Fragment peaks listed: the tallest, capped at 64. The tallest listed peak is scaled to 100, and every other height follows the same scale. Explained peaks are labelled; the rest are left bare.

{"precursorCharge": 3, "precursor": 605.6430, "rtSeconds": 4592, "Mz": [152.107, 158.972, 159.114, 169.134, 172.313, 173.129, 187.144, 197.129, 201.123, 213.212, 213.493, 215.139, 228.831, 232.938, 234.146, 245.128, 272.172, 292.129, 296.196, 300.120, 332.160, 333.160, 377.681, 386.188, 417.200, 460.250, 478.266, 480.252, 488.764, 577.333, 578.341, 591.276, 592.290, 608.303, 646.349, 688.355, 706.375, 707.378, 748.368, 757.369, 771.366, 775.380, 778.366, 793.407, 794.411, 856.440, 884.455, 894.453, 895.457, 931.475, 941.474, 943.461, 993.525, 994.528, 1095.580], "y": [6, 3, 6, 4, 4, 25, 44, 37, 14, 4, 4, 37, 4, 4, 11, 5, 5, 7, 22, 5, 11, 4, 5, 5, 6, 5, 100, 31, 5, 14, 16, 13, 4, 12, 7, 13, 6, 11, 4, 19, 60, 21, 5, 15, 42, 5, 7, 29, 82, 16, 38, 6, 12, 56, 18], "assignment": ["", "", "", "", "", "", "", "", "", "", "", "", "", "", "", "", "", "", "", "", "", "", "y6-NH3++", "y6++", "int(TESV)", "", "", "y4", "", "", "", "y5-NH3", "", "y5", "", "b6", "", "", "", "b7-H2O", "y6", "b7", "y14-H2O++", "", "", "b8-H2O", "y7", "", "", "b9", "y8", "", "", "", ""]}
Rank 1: KLDTTESVGIYQGFEK
How sure: fairly confident
Mods: none | Precursor error: -1.4 ppm | Bonds covered: 7 of 15 | Observed mass: 1813.907 Da

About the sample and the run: Source organism: Mus musculus. The peptides come from proteins digested with trypsin. Which instrument and fragmentation? Orbitrap Exploris 480 and HCD.